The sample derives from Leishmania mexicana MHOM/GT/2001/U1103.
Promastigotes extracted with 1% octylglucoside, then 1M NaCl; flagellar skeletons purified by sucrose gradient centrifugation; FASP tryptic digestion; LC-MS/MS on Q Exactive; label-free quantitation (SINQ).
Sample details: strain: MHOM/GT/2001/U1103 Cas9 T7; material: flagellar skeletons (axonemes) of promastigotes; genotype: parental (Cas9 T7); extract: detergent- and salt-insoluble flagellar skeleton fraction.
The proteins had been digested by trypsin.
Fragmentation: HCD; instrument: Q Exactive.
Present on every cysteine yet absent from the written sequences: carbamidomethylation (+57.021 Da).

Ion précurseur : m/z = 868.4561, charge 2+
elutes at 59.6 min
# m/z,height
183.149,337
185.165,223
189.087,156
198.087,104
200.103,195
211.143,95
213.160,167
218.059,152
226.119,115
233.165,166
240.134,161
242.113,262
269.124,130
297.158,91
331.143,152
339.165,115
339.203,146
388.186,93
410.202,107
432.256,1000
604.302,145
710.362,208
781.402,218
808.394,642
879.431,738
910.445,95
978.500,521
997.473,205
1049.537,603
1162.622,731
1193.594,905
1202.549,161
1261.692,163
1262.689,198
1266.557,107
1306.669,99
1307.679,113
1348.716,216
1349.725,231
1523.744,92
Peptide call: STAQSVLAVAGFGDGTVR (confidence 99%)
Formula: C74H122N22O26
Monoisotopic mass: 1734.8901 Da
Precursor error: +4.4 ppm
Intensity explained: 61%
Bond coverage: 10 of 17
Protein: Uncharacterized protein (LMXM_14_1430, E9APZ1)
Residues: 445-462
Organism: Leishmania mexicana
Order taken from the database: S1-T2, A3-Q4, G11-F12, G13-D14, G15-R18
Labelled peaks: 432.256 -> y4, 879.431 -> y9, 1162.622 -> y12, 808.394 -> y8, 1049.537 -> y11, 978.500 -> y10, 242.113 -> b3-H2O, 1349.725 -> y14 13C, 185.165 -> VL-CO internal, 1348.716 -> y14, 1262.689 -> y13 13C, 200.103 -> AQ internal, 213.160 -> VL internal, 1261.692 -> y13, 189.087 -> b2, 604.302 -> y6, 388.186 -> b4